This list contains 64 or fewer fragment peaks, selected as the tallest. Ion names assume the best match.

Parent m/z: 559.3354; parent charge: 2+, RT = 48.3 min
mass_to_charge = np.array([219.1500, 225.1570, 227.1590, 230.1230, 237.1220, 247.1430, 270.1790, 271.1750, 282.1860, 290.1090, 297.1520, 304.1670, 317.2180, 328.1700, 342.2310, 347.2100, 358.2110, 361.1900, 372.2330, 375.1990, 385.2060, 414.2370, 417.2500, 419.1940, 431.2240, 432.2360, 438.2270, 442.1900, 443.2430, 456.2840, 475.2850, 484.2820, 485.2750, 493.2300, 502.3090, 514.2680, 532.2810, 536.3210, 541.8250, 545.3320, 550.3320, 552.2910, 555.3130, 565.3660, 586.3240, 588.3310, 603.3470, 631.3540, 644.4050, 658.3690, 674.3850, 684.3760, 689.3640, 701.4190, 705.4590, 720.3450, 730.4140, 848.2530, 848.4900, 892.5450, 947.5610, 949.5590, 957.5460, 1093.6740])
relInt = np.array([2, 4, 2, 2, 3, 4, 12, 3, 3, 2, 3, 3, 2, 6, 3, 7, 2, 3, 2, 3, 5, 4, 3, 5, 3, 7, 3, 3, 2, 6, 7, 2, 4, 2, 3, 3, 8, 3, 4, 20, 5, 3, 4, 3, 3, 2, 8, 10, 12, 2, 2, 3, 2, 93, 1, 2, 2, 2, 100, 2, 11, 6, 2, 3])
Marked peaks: 317.22 -> y3 +VAK, 545.33 -> y5 +LD, 644.41 -> y6 +V, 701.42 -> y7 +G, 848.49 -> y8 +F, 947.56 -> y9 +V, 270.18 -> b3 +GLV, 417.25 -> b4 +F, 414.24 -> y4-H2O, 550.33 -> prec-H2O^2, 219.15 -> int(VF-CO), 247.14 -> int(VF), 304.17 -> int(VFG), 385.21 -> int(GVLD)
Proposed peptides:
1) GLVFGVLDVAK	very high, 99%
Mods: none | Monoisotopic mass: 1116.6543 Da | Backbone bonds with an ion: 6 of 10 | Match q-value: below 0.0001 | From protein: Prokaryotic RING finger family 4 (Fjoh_4747, A5FAM6) | Species: Flavobacterium johnsoniae | Precursor neutral mass: 1116.656 Da

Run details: The sample was taken from Flavobacterium johnsoniae. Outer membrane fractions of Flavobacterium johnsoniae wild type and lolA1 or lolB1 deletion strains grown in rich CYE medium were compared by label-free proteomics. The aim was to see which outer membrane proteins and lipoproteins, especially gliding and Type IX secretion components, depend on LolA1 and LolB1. Protease used: trypsin. The instrument was timsTOF Pro.